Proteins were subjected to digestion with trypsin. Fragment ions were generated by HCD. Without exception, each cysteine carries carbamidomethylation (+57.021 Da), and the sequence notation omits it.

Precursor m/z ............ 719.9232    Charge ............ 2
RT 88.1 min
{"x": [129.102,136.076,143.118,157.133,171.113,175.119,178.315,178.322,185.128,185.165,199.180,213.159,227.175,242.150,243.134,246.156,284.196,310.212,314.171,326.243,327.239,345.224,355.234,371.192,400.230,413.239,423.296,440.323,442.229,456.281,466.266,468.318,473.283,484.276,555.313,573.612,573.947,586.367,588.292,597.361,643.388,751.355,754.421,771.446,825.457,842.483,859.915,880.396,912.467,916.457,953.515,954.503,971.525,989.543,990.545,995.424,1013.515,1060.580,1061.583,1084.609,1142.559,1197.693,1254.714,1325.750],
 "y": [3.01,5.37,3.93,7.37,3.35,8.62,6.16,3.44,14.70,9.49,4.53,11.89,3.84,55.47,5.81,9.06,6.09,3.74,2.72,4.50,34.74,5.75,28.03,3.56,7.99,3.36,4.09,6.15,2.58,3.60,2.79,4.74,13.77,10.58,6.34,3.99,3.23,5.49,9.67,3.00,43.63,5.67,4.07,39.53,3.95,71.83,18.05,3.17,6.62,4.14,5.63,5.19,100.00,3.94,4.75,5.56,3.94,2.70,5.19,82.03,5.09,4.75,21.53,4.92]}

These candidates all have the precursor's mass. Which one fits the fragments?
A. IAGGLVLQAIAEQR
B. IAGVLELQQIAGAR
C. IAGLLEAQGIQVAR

(C)
b and y ions matched in the spectrum: 6 for A, 7 for B and 18 for C.

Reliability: 0.99
Peak annotations: internal GL-CO 143.118, a2 157.133, internal GL 171.113, y1 175.119, b2 185.128, internal LL-CO 199.180, internal LL 227.175, b3 242.150, internal LE 243.134, y2 246.156, internal GLL 284.196, internal LEA 314.171, a4 327.239, y3 345.224, b4 355.234, internal GLLE 413.239, a5 440.323, internal LEAQ 442.229, b5 468.318, y4 473.283, y5 586.367, b6 597.361, y6 643.388, y7-NH3 754.421, y7 771.446, y8-NH3 825.457, y8 842.483, y9-H2O 953.515, y9-NH3 954.503, y9 971.525, y10 1084.609, y11 1197.693, y12 1254.714, y13 1325.750
Probable co-eluting peptide: IVILPNDHLETPHFEVQR/3 at m/z 719.72, with b2 213.159, b3 326.243, y7 912.467, y8 1013.515, y9 1142.559